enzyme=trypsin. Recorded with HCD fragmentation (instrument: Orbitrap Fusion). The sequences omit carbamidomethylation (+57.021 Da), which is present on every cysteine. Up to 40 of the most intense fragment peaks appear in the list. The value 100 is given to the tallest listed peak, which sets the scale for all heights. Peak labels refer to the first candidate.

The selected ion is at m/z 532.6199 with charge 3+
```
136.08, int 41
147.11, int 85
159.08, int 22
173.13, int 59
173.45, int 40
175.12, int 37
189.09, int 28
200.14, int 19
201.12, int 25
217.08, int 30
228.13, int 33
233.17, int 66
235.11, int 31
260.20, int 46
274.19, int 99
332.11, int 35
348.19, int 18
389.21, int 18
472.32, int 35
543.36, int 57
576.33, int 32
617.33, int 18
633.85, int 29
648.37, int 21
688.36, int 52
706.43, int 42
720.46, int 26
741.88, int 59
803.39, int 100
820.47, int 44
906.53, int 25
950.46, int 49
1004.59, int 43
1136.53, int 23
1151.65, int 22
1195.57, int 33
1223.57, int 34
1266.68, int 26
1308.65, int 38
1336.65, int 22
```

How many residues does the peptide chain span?
Length: 14 residues.

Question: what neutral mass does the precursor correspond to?
1594.838 Da = 3 × (m/z − 1.00728).

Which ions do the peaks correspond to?
immonium Y at 136.08 | y1+ at 147.11 | a2+ at 173.13 | b2+ at 201.12 | y2+ at 260.20 | internal SED at 332.11 | internal FSI at 348.19 | y10++ at 576.33 | y11++ at 633.85 | y6+ at 648.37 | y13++ at 741.88 | y9+ at 1004.59 | y10+ at 1151.65 | y11+ at 1266.68 | a12+ at 1308.65 | b12+ at 1336.65

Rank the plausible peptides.
1. LSEDFSIRPYGALK (99%)

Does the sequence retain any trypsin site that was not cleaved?
None present.